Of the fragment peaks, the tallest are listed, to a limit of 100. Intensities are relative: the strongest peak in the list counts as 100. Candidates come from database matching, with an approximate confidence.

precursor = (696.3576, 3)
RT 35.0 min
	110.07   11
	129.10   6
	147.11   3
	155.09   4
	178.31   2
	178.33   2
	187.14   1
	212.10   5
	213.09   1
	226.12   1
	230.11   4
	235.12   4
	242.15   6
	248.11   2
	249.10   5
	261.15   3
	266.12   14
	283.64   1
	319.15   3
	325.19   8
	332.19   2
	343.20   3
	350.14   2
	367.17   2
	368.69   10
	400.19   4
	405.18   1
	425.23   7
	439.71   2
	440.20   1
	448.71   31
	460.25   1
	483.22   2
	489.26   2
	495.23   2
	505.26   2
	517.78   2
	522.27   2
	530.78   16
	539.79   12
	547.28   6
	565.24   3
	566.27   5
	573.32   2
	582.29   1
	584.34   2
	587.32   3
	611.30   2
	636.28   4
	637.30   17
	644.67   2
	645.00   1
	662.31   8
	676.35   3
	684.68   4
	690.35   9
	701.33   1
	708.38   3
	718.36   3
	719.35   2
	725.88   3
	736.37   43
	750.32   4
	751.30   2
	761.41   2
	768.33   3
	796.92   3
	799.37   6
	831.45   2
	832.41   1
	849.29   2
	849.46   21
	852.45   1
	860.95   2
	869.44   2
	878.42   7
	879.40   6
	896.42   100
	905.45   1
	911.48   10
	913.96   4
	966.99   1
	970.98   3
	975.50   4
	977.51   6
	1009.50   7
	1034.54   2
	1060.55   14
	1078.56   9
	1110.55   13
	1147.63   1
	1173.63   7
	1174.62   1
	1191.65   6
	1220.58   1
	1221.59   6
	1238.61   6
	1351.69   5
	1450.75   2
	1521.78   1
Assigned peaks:
* 110.07 = Imm-H
* 129.10 = y1-H2O
* 147.11 = y1
* 212.10 = int. QT-H2O
* 230.11 = int. QT
* 235.12 = int. PH
* 242.15 = int. LQ
* 249.10 = b2-NH3
* 261.15 = y2
* 266.12 = b2
* 283.64 = b5²⁺
* 319.15 = b6²⁺
* 325.19 = int. LQT-H2O
* 332.19 = y3
* 343.20 = int. LQT
* 350.14 = b3-NH3
* 367.17 = b3
* 368.69 = b7²⁺
* 400.19 = y7²⁺
* 425.23 = b8²⁺
* 439.71 = y8-H2O²⁺
* 440.20 = y8-NH3²⁺
* 448.71 = y8²⁺
* 460.25 = y4
* 489.26 = b9²⁺
* 495.23 = b4
* 505.26 = y9²⁺
* 530.78 = b10-H2O²⁺
* 539.79 = b10²⁺
* 547.28 = y5
* 566.27 = b5
* 587.32 = b11-H2O²⁺
* 611.30 = y11-NH3²⁺
* 637.30 = b6
* 662.31 = y6
* 676.35 = y12²⁺
* 690.35 = p-H2O³⁺
* 708.38 = a7
* 718.36 = b7-H2O
* 719.35 = b7-NH3
* 725.88 = y13²⁺
* 736.37 = b7
* 761.41 = y14²⁺
* 796.92 = y15²⁺
* 799.37 = y7
* 831.45 = b8-H2O
* 849.46 = b8
* 860.95 = y16²⁺
* 869.44 = b16-H2O²⁺
* 879.40 = y8-NH3
* 896.42 = y8
* 905.45 = b17-NH3²⁺
* 911.48 = y17²⁺
* 913.96 = b17²⁺
* 966.99 = y18-NH3²⁺
* 970.98 = b18²⁺
* 975.50 = y18²⁺
* 977.51 = b9
* 1009.50 = y9
* 1060.55 = b10-H2O
* 1078.56 = b10
* 1110.55 = y10
* 1173.63 = b11-H2O
* 1174.62 = b11-NH3
* 1191.65 = b11
* 1221.59 = y11-NH3
* 1238.61 = y11
* 1351.69 = y12
Call: HQTQAAVLQTIPHDSQANK
Reliability: firm
PTMs: none
Mass error: -2.2 ppm
Cleavages seen: 18 of 18
Residues the ladder does not order: none

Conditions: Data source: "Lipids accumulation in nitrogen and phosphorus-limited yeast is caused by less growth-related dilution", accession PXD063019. Organisms in this study: Yarrowia lipolytica and Rhodotorula toruloides. Sample conditions: strain: IFO0880; material: cells; method: label-free data-dependent acquisition, Orbitrap Fusion Lumos. Digest: trypsin. The spectra were recorded with HCD fragmentation.